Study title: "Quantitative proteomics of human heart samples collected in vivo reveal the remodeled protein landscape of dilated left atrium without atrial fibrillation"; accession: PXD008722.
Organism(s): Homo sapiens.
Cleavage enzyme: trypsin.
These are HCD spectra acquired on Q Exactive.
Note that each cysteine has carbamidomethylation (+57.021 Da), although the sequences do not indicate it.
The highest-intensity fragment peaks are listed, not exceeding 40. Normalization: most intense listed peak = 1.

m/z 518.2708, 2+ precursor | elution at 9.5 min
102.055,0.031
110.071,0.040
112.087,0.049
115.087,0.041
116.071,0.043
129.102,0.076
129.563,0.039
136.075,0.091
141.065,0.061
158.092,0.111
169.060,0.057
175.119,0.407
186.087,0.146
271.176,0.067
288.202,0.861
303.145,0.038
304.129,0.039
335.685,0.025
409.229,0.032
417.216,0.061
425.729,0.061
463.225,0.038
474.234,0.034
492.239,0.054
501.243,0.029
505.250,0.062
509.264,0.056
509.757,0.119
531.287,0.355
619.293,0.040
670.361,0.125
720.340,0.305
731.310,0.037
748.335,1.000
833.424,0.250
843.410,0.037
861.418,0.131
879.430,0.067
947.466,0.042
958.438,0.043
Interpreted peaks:
102.055,imm. E
112.087,imm. R-NH3
136.075,imm. Y
158.092,a2
169.060,b2-NH3
175.119,y1
186.087,b2
271.176,y2-NH3
288.202,y2
335.685,y6-NH3++
417.216,y7-NH3++
425.729,y7++
474.234,y8-NH3++
505.250,b4
509.264,precursor-H2O++
509.757,precursor-NH3++
531.287,y5
619.293,b6
670.361,y6-NH3
720.340,a7
731.310,b7-NH3
748.335,b7
833.424,y7-NH3
843.410,b8-H2O
861.418,b8
947.466,y8-NH3
Proposed peptide: ANYRGGEIR
P(correct): 99%
Also possible: none in contention
Modifications: none | Chemical formula: C43H70N16O14 | Precursor error: +1.3 ppm | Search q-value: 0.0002 | Source protein: Cytochrome b-c1 complex subunit 2, mitochondrial (UQCRC2, P22695) | Residues: 251-259 | Observed mass: 1034.527 Da | Order taken from the database: A1-N2, Y3-R4